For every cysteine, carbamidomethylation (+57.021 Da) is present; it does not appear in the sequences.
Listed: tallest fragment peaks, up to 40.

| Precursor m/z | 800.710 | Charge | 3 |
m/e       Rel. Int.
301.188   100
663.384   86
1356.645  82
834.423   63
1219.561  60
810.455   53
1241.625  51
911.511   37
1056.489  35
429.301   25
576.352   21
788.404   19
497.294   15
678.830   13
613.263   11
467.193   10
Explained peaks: 301.188 is y3; 576.352 is y5; 663.384 is y6; 810.455 is y7; 911.511 is y8; 1241.625 is y12; 1356.645 is y13; 678.830 is y13^2; 834.423 is y16^2
Sequence: TGTANQCPTIDGGSETFSFKPGK 90%
Calculated mass: 2399.1063 Da
Backbone bonds with an ion: 8 of 22
Protein's organism: Arabidopsis thaliana
Neutral mass: 2399.108 Da
Specificity: one end was not made by the enzyme

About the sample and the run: The sample comes from Arabidopsis thaliana. Sample conditions: strain: Col-0; time: 2.5 weeks growth; medium: soil, 16 hour photoperiod. Protein cleavage by trypsin. MS used: Q Exactive.